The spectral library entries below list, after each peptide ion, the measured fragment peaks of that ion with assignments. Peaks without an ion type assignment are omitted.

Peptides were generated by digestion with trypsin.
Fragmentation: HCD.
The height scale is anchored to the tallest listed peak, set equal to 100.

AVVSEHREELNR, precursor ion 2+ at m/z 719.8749
pic 110.072 / 27 imm H
pic 112.087 / 13 imm R-NH3
pic 143.119 / 35 a(2)
pic 171.113 / 45 b(2)
pic 175.120 / 62 y(1)
pic 249.098 / 8 internal-EH-H2O
pic 267.110 / 8 internal-EH
pic 272.136 / 8 y(2)-NH3
pic 402.247 / 25 y(3)
pic 468.741 / 11 y(7)-NH3(2+)
pic 477.251 / 59 y(7)(2+)
pic 531.292 / 11 y(4)
pic 576.777 / 13 y(9)-NH3(2+)
pic 585.290 / 9 y(9)(2+)
pic 623.316 / 7 b(6)
pic 626.307 / 16 y(10)-NH3(2+)
pic 634.824 / 10 y(10)(2+)
pic 642.326 / 9 y(5)-H2O
pic 660.334 / 15 y(5)
pic 710.873 / 35 prec-H2O(2+)
pic 711.365 / 100 prec-NH3(2+)
pic 799.410 / 8 y(6)-NH3
pic 908.463 / 8 b(8)
pic 936.463 / 14 y(7)-NH3
pic 1037.505 / 17 b(9)
pic 1152.547 / 29 y(9)-NH3
pic 1251.612 / 11 y(10)-NH3
pic 1264.622 / 21 b(11)
Assignment confidence: 99%

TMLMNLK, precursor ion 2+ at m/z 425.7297
pic 129.103 / 33 y(1)-H2O
pic 130.087 / 19 y(1)-NH3
pic 147.114 / 34 y(1)
pic 205.101 / 100 a(2)
pic 233.097 / 23 b(2)
pic 260.198 / 23 y(2)
pic 357.215 / 14 y(3)-NH3
pic 359.176 / 50 internal-LMN
pic 374.242 / 27 y(3)
pic 472.263 / 5 internal-LMNL
pic 488.253 / 7 y(4)-NH3
pic 505.283 / 36 y(4)
pic 618.367 / 69 y(5)
pic 749.412 / 14 y(6)
Assignment confidence: 99%